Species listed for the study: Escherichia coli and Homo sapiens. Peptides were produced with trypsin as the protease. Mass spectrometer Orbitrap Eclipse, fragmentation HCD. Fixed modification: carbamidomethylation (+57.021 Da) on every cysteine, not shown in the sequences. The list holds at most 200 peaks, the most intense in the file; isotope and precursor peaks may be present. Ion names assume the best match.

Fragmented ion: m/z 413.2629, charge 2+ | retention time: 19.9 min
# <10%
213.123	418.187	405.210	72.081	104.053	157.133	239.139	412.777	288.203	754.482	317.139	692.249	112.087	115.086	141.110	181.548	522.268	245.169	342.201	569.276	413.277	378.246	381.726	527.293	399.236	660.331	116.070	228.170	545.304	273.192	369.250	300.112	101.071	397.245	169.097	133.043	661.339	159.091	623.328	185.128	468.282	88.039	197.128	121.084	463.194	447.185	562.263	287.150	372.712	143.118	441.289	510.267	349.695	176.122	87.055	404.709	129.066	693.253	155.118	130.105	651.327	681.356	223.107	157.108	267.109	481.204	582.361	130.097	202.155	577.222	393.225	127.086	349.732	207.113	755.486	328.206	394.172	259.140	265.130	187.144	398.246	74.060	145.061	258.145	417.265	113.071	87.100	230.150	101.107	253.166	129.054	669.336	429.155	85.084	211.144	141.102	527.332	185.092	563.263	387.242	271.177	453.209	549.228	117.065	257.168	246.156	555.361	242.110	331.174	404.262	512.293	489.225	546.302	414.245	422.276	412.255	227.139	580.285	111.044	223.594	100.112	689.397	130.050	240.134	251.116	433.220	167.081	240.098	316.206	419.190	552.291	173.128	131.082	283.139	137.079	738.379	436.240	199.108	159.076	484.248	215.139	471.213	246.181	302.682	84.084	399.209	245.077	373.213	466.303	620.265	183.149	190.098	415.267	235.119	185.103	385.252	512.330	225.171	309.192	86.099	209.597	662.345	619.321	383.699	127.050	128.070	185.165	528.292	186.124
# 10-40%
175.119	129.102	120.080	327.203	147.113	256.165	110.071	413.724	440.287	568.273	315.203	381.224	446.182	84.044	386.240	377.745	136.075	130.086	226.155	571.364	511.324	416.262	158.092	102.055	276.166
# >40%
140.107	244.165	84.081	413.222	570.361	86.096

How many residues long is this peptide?
The peptide has 7 residues.

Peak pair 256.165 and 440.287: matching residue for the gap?
The peaks are 184.122 apart, matching lysine (K) with propionylation with residue mass 184.121.

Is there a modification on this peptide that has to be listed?
Yes, modified as follows: propionylation on K2 and propionylation on K3.

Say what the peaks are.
[(244.165, "y2"), (84.081, "immonium K-NH3"), (570.361, "y5"), (129.102, "y1-H2O"), (327.203, "internal-K(prop)AA"), (147.113, "y1"), (256.165, "b2"), (440.287, "b3"), (315.203, "y3"), (386.240, "y4"), (377.745, "y6++"), (130.086, "y1-NH3"), (226.155, "y2-H2O"), (571.364, "y5 M+1"), (511.324, "b4"), (239.139, "b2-NH3"), (754.482, "y6"), (245.169, "y2 M+1"), (378.246, "y6++ M+1"), (228.170, "a2"), (441.289, "b3 M+1"), (582.361, "b5"), (755.486, "y6 M+1"), (328.206, "internal-K(prop)AA M+1"), (101.107, "immonium K"), (85.084, "immonium K-NH3 M+1"), (387.242, "y4 M+1"), (257.168, "b2 M+1"), (404.262, "parent-H2O++"), (422.276, "b3-H2O"), (227.139, "y2-NH3"), (240.134, "internal-AAP"), (316.206, "y3 M+1"), (512.330, "b4 M+1")]

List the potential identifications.
AK(prop)K(prop)AAPK (0.90)